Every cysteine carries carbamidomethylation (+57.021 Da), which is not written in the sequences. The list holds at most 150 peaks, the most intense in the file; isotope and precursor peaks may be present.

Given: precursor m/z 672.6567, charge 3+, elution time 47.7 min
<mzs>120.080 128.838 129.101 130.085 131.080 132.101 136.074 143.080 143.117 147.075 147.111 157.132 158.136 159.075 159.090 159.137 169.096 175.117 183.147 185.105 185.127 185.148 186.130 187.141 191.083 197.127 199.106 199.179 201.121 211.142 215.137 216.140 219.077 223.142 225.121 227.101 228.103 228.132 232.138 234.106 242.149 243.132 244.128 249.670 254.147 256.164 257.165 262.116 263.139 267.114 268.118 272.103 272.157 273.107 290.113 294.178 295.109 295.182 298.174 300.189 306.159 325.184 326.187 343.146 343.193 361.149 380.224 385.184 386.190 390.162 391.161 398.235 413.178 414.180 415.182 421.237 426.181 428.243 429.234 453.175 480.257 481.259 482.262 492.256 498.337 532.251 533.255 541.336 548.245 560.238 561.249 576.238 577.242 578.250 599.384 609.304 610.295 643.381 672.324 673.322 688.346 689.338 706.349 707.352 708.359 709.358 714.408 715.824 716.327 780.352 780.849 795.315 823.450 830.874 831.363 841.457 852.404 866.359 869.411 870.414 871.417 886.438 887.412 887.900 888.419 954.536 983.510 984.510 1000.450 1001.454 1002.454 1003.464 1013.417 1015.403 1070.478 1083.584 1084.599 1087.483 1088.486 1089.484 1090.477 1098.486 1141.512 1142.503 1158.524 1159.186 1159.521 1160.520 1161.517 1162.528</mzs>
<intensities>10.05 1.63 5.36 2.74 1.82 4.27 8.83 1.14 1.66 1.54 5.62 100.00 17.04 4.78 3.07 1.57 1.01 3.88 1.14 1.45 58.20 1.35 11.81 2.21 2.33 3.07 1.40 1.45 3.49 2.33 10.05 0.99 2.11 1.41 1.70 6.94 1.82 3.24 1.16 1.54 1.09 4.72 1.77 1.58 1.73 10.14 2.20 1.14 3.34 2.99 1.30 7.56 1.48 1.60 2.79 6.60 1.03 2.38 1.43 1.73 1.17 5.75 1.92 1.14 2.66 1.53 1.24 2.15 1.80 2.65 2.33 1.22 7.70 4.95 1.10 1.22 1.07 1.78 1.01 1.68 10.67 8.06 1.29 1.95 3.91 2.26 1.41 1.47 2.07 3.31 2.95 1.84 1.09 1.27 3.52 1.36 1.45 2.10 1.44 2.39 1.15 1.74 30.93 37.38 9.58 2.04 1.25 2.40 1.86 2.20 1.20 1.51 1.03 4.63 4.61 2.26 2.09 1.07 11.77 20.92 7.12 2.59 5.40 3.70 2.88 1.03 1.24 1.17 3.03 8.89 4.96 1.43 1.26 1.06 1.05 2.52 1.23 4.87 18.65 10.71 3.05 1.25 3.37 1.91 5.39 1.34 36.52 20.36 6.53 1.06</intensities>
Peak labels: 120.080 is immonium F; 136.074 is immonium Y; 175.117 is y1; 215.137 is a2; 216.140 is a2 13C; 225.121 is b2-H2O; 243.132 is b2; 249.670 is y4^2+; 492.256 is y9^2+; 498.337 is y4; 599.384 is y5; 714.408 is y6; 715.824 is y12^2+; 716.327 is y12^2+ 13C; 780.352 is y13^2+; 780.849 is y13^2+ 13C; 830.874 is y14^2+; 887.412 is y15^2+; 983.510 is y9; 984.510 is y9 13C
Interpretation: ELLTEYDFPGDDTPIIR plus a sodium ion in place of a proton (+21.982 Da), site not determined (0.40) / other (0.60)
Precursor neutral mass: 2014.948 Da

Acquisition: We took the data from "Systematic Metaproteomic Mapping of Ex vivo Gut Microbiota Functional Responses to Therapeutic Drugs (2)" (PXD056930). Conditions of this sample: organism: human gut metagenome; material: feces (ex vivo cultured gut microbiota). The digestion used trypsin. Mass spectrometer: Orbitrap Exploris 480. Fragmentation method: HCD.